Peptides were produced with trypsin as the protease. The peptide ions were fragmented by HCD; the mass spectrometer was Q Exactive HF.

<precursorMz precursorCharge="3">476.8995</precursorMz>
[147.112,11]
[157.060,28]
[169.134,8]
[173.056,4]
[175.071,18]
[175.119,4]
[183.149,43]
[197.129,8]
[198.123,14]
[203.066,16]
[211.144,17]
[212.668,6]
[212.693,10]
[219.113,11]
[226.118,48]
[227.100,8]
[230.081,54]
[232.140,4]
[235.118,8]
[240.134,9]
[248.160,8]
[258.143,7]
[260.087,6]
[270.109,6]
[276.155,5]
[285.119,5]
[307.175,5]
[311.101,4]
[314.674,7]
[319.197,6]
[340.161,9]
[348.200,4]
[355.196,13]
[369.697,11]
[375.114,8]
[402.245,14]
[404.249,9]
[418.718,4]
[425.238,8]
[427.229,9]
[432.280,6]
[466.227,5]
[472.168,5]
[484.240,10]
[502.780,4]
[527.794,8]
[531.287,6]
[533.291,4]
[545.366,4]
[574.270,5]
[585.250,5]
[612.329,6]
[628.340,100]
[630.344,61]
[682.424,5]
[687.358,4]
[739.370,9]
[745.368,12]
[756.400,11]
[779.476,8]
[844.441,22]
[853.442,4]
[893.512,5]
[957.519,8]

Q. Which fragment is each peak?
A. 147.112 is y1 +K; 276.155 is y2 +E; 404.249 is y3 +K; 533.291 is y4 +E; 630.344 is y5 +P; 745.368 is y6 +D; 844.441 is y7 +V; 957.519 is y8 +I; 527.794 is y9²⁺ +P; 203.066 is b2 +SD; 260.087 is b3 +G; 375.114 is b4 +D; 472.168 is b5 +P; 585.250 is b6 +I; 258.143 is y2-H2O; 612.329 is y5-H2O; 175.071 is a2; 270.109 is internal GDP; 355.196 is internal PEK; 425.238 is internal DPIV; 484.240 is internal PEKE

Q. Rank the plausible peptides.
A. SDGDPIVDPEKEK
Conf.: confident, 99%
Other contenders: n/a

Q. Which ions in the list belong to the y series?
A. y1, y2, y3, y4, y5, y6, y7, y8 and y9.